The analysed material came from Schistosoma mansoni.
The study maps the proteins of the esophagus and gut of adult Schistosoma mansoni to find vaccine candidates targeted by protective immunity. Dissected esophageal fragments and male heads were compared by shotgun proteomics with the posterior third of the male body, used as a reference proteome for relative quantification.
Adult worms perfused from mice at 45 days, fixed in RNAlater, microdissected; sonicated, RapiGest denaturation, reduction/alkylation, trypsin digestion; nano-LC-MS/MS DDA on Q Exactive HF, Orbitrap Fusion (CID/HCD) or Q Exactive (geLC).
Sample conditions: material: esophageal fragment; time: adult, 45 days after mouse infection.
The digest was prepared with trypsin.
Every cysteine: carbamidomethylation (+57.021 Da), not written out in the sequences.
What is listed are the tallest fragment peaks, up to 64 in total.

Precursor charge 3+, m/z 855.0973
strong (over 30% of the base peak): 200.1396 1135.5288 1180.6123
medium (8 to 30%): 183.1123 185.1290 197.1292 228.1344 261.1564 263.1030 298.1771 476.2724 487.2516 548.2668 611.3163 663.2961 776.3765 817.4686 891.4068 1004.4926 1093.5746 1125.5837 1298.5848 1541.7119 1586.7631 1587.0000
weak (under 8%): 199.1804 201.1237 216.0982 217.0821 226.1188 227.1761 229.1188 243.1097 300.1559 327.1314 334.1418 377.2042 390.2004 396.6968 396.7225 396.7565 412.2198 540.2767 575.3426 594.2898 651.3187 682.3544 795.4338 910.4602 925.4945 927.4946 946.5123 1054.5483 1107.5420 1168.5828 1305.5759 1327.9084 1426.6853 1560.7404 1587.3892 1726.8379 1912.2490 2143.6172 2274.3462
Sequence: NIPVTNQAAIDKYMIDLDGTENK
Estimated probability: 99%
Theoretical neutral mass: 2562.2636 Da; Precursor error: +2.5 ppm; Matched intensity: 57%; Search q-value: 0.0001; Measured neutral mass: 2562.270 Da; Order not shown by the fragments: N1-I2, P3-I10, G19-T20, N22-K23
What each peak is: 261.1564: y2 +NK, 390.2004: y3 +E, 548.2668: y5 +GT, 663.2961: y6 +D, 776.3765: y7 +L, 891.4068: y8 +D, 1004.4926: y9 +I, 1135.5288: y10 +M, 1298.5848: y11 +Y, 1426.6853: y12 +K, 1541.7119: y13 +D, 1168.5828: y21²⁺, 228.1344: b2 +NI, 200.1396: a2, 183.1123: int(VT-H2O), 197.1292: int(PV), 201.1237: int(VT), 216.0982: int(TN), 229.1188: int(ID), 243.1097: int(NQ), 298.1771: int(PVT), 412.2198: int(PVTN), 540.2767: int(PVTNQ), 611.3163: int(PVTNQA)
Looks chimeric with: ALDTQSFELEVVTEK (2+, m/z 854.94): 185.1290: b2, 300.1559: b3, 377.2042: y3, 476.2724: y4, 575.3426: y5, 817.4686: y7, 946.5123: y8, 1093.5746: y9, 1180.6123: y10